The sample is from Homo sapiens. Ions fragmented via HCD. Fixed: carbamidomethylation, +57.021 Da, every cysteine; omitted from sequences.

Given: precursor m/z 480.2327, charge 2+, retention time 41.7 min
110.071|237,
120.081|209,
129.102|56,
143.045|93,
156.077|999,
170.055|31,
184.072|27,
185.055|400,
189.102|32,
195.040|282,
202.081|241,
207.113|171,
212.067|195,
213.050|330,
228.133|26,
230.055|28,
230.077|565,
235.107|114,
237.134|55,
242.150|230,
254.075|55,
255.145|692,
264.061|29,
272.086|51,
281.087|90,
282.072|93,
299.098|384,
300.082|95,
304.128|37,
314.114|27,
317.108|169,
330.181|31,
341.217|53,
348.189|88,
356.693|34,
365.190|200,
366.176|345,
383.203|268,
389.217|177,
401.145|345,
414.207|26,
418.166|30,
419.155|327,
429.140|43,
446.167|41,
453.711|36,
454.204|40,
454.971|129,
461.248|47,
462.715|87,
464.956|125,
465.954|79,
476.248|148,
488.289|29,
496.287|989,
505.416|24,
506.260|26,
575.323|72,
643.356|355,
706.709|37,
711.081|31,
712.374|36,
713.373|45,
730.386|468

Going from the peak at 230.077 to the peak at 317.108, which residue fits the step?
The separation is 87.031, consistent with serine (S) at residue mass 87.032.

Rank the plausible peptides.
DNSFLQVH - 99%

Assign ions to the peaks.
H immonium (110.071) | F immonium (120.081) | y1 (156.077) | a2 (202.081) | int. SF-CO (207.113) | b2-H2O (212.067) | b2-NH3 (213.050) | int. QV (228.133) | b2 (230.077) | int. SF (235.107) | y2-H2O (237.134) | int. LQ (242.150) | y2 (255.145) | b3-H2O (299.098) | b3-NH3 (300.082) | b3 (317.108) | int. SFL-H2O (330.181) | int. LQV (341.217) | int. SFL (348.189) | y6-H2O^2 (356.693) | y3-H2O (365.190) | y3-NH3 (366.176) | y3 (383.203) | int. FLQ (389.217) | y7-NH3^2 (414.207) | b4-H2O (446.167) | int. SFLQ (476.248) | int. FLQV (488.289) | y4 (496.287) | y5 (643.356) | y6-H2O (712.374) | y6 (730.386)

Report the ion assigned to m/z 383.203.
Peak m/z 383.203 -> y3: the last 3 residues (QVH), charge 1+.